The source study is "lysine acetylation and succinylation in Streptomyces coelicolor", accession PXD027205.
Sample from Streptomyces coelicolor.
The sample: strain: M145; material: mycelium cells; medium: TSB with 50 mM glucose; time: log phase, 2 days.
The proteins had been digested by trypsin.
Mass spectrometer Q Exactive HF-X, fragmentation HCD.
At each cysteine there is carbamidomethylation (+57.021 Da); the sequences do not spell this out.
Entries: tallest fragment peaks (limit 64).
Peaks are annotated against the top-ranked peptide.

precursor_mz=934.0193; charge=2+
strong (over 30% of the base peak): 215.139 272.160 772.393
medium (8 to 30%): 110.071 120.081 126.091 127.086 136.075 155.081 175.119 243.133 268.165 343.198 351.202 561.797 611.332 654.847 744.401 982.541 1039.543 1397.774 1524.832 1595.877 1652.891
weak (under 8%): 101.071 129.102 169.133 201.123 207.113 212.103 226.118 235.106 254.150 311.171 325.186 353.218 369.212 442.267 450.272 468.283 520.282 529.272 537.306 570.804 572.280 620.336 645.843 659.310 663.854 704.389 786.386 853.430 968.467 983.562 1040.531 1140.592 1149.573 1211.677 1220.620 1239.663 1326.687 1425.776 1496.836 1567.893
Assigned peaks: y2 (215.139), y3 (272.160), y4 (343.198), y5 (442.267), b6 (572.280), b7 (659.310), b8 (772.393), b10 (1039.543), b10++ (520.282), b11 (1140.592), b11++ (570.804), b12 (1239.663), b12++ (620.336), b13 (1326.687), b13++ (663.854), b14 (1425.776), b15 (1524.832), b16 (1595.877), b17 (1652.891), y3-H2O (254.150), y4-H2O (325.186), b11-H2O++ (561.797), b12-H2O++ (611.332), b13-H2O++ (654.847), b14-H2O++ (704.389), a8 (744.401), a12 (1211.677), a14 (1397.774), a15 (1496.836), internal GP-CO (127.086), internal GP (155.081), internal SL (201.123), internal AGP (226.118), internal PK(ac) (268.165), internal PK(ac)T-H2O (351.202), internal PK(ac)T (369.212), internal SLPK(ac) (468.283), imm K(ac)-NH3 (126.091)
Candidate sequences:
1. RDGSGVSLPK(ac)TVSVVAGPV (99%)
Modifications: acetylation on K10 | Chemical formula: C81H139N23O27 | Mass error: +1.6 ppm | Backbone bonds with an ion: 11 of 18 | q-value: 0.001 | Protein: DNA topoisomerase (ATP-hydrolyzing) (SCO5836, O50510) | Precursor neutral mass: 1866.024 Da | Residues whose order the peaks leave open: R1-V6, P9-K10, P18-V19